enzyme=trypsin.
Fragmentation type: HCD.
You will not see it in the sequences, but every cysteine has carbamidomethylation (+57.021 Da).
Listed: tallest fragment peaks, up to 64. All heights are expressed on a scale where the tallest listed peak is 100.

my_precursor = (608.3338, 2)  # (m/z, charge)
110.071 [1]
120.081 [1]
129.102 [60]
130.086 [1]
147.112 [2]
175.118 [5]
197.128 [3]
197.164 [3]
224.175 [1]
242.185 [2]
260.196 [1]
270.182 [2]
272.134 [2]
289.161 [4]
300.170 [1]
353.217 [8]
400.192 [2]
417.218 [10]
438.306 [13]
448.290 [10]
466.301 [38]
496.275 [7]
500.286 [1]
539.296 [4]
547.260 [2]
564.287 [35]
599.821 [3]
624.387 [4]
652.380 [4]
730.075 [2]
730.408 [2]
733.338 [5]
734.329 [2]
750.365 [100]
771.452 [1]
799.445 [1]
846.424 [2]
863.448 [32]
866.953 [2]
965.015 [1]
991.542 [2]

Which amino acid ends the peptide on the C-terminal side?
Arginine, symbol R.

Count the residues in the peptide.
Length: 9 residues.

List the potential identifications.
{"(-17.03)-QIKIWFQNR": 0.99}

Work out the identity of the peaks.
120.081 is imm. F, 175.118 is y1+, 197.128 is a2+, 242.185 is int(IK), 272.134 is y2-NH3+, 289.161 is y2+, 300.170 is int(IW), 353.217 is b3+, 400.192 is y3-NH3+, 417.218 is y3+, 438.306 is a4+, 448.290 is b4-H2O+, 466.301 is b4+, 496.275 is y7++, 547.260 is y4-NH3+, 564.287 is y4+, 599.821 is parent-NH3++, 624.387 is a5+, 652.380 is b5+, 733.338 is y5-NH3+, 750.365 is y5+, 771.452 is a6+, 799.445 is b6+, 846.424 is y6-NH3+, 863.448 is y6+, 991.542 is y7+

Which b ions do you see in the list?
b3, b4, b5 and b6.

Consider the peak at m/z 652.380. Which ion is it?
At m/z 652.380: b5+, corresponding to the first 5 residues (QIKIW), charge 1+.

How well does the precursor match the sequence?
m/z calculated: 608.3353. Resulting error: -2.4 ppm.